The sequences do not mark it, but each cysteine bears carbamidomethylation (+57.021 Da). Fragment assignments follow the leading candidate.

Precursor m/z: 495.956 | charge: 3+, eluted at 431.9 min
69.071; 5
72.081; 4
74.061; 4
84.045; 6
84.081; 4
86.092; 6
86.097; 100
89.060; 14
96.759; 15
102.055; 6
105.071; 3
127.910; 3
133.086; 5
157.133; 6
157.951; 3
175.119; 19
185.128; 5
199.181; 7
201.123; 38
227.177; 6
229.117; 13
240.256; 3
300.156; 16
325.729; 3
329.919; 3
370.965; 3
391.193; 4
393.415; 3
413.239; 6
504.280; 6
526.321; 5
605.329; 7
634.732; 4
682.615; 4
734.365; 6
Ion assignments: 175.119 y1 +R | 391.193 y3 +TD | 504.280 y4 +L | 605.329 y5 +T | 734.365 y6 +E | 229.117 b2 +DL | 300.156 b3 +A | 413.239 b4 +L | 526.321 b5 +L | 201.123 a2 | 157.133 internal LA-CO | 185.128 internal LA | 199.181 internal LL-CO | 227.177 internal LL | 74.061 immonium T | 84.045 immonium E-H2O | 86.097 immonium L/I | 102.055 immonium E
ID: DLALLIIETLTDR (prob. 0.99)
Molecular formula: C66H116N16O22
Calculated monoisotopic mass: 1484.8450 Da
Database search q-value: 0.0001
Observed mass: 1484.846 Da

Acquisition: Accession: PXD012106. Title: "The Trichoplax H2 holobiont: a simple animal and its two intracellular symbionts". The sample was obtained from Trichoplax sp. H2. Sample details: material: whole animals. Protein cleavage by trypsin. MS2 spectra: HCD, acquired on Q Exactive.